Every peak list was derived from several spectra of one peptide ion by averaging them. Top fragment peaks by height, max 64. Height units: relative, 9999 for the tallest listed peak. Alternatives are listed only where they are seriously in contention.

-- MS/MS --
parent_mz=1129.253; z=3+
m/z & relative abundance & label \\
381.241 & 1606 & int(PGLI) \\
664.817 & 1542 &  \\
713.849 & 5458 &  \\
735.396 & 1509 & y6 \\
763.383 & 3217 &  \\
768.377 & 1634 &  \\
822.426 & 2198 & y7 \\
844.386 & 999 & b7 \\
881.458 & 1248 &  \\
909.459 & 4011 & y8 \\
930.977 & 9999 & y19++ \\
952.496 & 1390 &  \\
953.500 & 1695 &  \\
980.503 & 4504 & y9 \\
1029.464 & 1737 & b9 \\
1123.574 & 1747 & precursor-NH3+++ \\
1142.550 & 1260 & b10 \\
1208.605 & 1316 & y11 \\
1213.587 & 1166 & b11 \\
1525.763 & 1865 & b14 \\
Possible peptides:
- NLSQQC[+57.0215]LNALANVVPGLIGGSADLASSNM[+15.9949]TLLK	90%
Calculated mass: 3384.7381 Da
Backbone bonds with an ion: 10 of 32
From protein: Transketolase, chloroplastic (Q7SIC9)
Location: 370-402
Species: Zea mays

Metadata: This one is from Zea mays. Fragmentation: CID.